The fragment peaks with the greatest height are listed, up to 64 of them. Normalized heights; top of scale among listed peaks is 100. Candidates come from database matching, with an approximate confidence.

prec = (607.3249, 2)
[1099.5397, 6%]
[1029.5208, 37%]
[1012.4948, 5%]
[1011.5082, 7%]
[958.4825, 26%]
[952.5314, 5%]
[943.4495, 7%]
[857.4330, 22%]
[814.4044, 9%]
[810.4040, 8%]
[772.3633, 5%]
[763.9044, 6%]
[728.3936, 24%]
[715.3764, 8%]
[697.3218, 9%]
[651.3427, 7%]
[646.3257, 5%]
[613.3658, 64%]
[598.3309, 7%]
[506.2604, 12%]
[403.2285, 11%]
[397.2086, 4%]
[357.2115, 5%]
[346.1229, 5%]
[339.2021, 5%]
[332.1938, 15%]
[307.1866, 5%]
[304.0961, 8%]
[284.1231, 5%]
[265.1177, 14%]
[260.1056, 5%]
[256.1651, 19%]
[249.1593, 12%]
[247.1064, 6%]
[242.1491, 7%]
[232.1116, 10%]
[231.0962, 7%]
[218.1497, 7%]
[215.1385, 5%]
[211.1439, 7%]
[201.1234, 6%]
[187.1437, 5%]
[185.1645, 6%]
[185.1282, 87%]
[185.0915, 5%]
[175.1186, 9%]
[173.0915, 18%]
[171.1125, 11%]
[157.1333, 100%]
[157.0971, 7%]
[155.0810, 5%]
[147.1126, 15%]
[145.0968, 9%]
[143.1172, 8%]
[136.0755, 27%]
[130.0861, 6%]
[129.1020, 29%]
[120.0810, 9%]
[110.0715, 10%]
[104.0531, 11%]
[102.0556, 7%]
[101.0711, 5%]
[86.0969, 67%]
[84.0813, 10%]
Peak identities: 147.1126 y1 +K, 218.1497 y2 +A, 332.1938 y3 +N, 403.2285 y4 +A, 613.3658 y6 +PL, 307.1866 y6^2, 728.3936 y7 +D, 857.4330 y8 +E, 958.4825 y9 +T, 1029.5208 y10 +A, 185.1282 b2 +AL, 256.1651 b3 +A, 357.2115 b4 +T, 129.1020 y1-H2O, 130.0861 y1-NH3, 201.1234 y2-NH3, 1011.5082 y10-H2O, 1012.4948 y10-NH3, 506.2604 y10-H2O^2, 339.2021 b4-H2O, 157.1333 a2, 145.0968 AT-CO internal, 155.0810 AT-H2O internal, 173.0915 AT internal, 211.1439 PL internal, 231.0962 TE internal, 346.1229 TED internal, 397.2086 DPLA internal, 84.0813 K-NH3 immonium, 86.0969 L/I immonium, 102.0556 E immonium
First choice: ALATEDPLANAK (very strong)
Elemental formula: C52H88N14O19
Order not fixed by the main ion series: A1-L2, P7-L8

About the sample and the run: The proteins were cleaved with trypsin.